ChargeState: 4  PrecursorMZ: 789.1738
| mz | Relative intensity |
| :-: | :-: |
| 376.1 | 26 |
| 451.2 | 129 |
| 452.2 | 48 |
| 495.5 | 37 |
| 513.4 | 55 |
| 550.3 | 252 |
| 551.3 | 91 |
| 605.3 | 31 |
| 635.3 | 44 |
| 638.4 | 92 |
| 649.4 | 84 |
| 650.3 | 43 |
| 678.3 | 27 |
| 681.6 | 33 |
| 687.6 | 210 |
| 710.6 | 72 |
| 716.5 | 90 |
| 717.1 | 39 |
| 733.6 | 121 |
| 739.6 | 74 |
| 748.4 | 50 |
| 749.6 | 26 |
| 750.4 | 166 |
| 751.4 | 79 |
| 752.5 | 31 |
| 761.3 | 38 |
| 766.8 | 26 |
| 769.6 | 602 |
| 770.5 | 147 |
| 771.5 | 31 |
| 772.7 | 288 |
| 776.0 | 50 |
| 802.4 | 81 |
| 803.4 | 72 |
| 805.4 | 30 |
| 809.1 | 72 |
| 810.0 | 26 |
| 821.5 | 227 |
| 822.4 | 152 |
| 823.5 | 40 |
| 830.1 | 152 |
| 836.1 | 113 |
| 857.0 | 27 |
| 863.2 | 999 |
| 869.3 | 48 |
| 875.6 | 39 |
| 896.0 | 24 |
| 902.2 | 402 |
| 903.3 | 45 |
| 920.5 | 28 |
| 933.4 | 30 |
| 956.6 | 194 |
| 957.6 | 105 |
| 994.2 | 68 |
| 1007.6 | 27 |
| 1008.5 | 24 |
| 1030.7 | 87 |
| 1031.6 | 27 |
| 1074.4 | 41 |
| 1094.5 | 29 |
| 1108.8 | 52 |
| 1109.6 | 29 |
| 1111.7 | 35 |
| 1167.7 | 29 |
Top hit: [TMTpro]-SENLGQGDK[TMTpro]PDYFSSVATVVYLR
How sure: 99%
Next best: none found
Elemental formula: C129[13C]14H223N31[15N]4O44 | Monoisotopic mass: 3152.6639 Da | Mass error: +0.7 ppm | Intensity explained: 33% | Cleavages seen: 14 of 22 | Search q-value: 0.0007 | From protein: Replication protein A 70 kDa DNA-binding subunit (RPA1, P27694) | Position in protein: 450-472 | Observed mass: 3152.666 Da
What each peak is: 451.2 [y3], 452.2 [y3 isotope], 550.3 [y4], 551.3 [y4 isotope], 635.3 [b3], 649.4 [y5], 650.3 [y5 isotope], 748.4 [b4], 749.6 [b4 isotope], 750.4 [y6], 769.6 [b9^2+], 805.4 [b5], 821.5 [y7], 822.4 [y7 isotope], 875.6 [b11^2+], 920.5 [y8], 933.4 [b6], 1007.6 [y9], 1030.7 [b13^2+]

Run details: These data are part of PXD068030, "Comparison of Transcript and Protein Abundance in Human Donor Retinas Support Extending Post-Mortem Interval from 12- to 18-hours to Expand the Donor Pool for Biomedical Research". Derived from Homo sapiens. Sample conditions: material: retina (macular punch inferior to fovea); mixed in multiplex: post-mortem interval 12 h and 18 h, 7 donors; fraction: high pH fraction 31% acetonitrile. The peptides come from proteins digested with trypsin. Precursors were fragmented using CID; instrument: Orbitrap Eclipse. The fragment scans are low resolution (about ±0.5 m/z).